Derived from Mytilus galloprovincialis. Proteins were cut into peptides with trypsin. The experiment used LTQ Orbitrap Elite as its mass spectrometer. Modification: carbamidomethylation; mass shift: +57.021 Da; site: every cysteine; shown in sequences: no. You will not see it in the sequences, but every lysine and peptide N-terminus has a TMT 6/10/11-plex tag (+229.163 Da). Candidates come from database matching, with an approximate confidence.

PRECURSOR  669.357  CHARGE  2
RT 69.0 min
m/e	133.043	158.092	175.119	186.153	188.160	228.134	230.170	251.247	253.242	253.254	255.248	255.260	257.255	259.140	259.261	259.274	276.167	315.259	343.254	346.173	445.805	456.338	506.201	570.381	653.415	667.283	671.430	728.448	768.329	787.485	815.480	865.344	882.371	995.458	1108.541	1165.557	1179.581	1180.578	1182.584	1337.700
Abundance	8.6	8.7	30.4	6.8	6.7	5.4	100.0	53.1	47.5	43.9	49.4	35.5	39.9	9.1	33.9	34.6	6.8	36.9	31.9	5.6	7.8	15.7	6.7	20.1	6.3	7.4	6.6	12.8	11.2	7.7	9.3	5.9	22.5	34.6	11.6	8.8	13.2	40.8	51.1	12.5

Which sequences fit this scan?
  IINTGSCSTR (99%)

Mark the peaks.
tag ion at 230.17, a1 at 315.26, y9 at 995.46, b1 at 343.25, y1 at 175.12, y8 at 882.37, b3 at 570.38, b2 at 456.34, b5 at 728.45, precursor at 1337.70, y7 at 768.33, b6 at 815.48, y2-NH3 at 259.14, y1-NH3 at 158.09, imm(C(cam)) at 133.04, a6 at 787.49, y6 at 667.28, y2 at 276.17, y4-NH3 at 506.20, b4 at 671.43, b4-H2O at 653.42, y8-NH3 at 865.34, y3-NH3 at 346.17

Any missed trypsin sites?
Zero missed sites.